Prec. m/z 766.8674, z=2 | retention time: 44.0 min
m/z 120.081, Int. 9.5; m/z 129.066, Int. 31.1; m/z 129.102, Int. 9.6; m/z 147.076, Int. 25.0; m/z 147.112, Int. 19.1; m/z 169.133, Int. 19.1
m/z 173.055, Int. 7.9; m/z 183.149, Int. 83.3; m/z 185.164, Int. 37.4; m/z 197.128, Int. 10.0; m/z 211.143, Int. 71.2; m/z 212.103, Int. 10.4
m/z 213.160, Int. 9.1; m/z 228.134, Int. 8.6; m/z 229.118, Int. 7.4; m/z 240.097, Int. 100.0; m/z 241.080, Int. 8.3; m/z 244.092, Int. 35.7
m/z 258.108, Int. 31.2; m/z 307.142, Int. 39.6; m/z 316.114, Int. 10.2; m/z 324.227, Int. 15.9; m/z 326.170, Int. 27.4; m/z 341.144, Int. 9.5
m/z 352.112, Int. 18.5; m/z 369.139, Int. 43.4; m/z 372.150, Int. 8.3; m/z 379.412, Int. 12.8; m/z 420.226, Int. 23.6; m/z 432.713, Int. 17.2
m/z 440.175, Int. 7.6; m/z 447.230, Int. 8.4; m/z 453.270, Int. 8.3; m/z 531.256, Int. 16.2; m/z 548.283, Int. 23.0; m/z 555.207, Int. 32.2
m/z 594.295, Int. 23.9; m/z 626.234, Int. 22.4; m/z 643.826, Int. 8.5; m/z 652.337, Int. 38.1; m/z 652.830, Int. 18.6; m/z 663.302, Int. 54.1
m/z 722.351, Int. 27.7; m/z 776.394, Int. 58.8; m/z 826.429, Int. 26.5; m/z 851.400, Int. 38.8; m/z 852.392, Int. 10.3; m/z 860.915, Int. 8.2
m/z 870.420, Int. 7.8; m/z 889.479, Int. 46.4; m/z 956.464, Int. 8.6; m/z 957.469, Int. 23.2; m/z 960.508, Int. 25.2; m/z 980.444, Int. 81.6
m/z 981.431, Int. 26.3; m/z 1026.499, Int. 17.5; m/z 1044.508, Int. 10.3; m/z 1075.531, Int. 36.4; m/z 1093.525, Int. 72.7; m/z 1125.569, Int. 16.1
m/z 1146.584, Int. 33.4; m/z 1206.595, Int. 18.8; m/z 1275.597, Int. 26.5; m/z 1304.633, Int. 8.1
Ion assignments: 129.102 -> y1-H2O, 147.112 -> y1, 240.097 -> b2-H2O, 241.080 -> b2-NH3, 258.108 -> b2, 307.142 -> y2, 316.114 -> internal EAD, 369.139 -> b3-H2O, 420.226 -> y3, 440.175 -> b4-H2O, 531.256 -> y4-NH3, 548.283 -> y4, 555.207 -> b5-H2O, 626.234 -> b6-H2O, 663.302 -> y5, 776.394 -> y6, 870.420 -> b8, 889.479 -> y7, 960.508 -> y8, 1075.531 -> y9, 1146.584 -> y10
Sequences that fit:
1. EQEADALIDQLC(cam)K [very strong]
Bonds covered: 11 of 12 | Protein match: Proteasome/cyclosome repeat-containing protein (TGGT1_263060, S7UY70) | Location: 497-509 | Protein's organism: Toxoplasma gondii | Stretches of unproven order: E1-Q2
Probable second peptide in the scan: LDPLLEEQFNTGR (2+, m/z 766.39): 229.118 -> b2, 326.170 -> b3, 447.230 -> y4, 594.295 -> y5, 722.351 -> y6, 851.400 -> y7, 980.444 -> y8, 1093.525 -> y9

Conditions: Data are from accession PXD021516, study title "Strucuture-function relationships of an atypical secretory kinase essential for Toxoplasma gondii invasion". The sample comes from Toxoplasma gondii GT1. Protease: trypsin. Instrument = Q Exactive Plus.